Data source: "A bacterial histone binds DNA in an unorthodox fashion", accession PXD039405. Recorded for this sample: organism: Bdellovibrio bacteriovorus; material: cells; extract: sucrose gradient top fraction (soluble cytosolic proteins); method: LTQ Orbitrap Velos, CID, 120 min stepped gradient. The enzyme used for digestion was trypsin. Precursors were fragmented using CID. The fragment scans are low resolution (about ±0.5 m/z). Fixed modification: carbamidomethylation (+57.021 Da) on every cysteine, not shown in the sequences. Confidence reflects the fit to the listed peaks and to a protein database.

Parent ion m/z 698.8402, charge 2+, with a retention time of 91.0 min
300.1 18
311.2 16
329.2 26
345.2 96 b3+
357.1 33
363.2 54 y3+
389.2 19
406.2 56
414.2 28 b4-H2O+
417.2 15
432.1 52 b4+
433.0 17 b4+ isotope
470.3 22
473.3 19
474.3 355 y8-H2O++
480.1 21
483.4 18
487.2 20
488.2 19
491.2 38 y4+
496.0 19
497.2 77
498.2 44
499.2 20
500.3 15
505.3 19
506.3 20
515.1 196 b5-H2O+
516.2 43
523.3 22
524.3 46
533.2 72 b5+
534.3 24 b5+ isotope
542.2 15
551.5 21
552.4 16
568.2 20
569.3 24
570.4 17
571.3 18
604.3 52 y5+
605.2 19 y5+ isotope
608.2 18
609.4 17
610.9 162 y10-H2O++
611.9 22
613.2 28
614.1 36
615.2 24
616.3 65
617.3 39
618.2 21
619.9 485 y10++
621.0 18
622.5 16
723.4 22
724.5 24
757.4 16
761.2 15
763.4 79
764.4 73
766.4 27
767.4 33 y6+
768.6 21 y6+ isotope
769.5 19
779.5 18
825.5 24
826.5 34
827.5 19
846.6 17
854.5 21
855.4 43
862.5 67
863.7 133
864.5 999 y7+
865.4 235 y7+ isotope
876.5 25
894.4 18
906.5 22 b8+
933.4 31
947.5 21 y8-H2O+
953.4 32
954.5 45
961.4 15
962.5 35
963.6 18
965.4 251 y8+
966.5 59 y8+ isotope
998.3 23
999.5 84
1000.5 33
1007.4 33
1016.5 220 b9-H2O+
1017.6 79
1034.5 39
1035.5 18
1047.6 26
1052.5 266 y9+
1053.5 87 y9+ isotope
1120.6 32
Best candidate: SAWSTPYLQSEK - 99%
Monoisotopic mass: 1395.6670 Da
Mass error: -0.9 ppm
Intensity explained: 63%
Cleavages seen: 8 of 11
Protein match: Uncharacterized protein (B9G79_06585, A0A1Z3ND78)
Residues: 129-140
Stretches of unproven order: S1-A2, S10-K12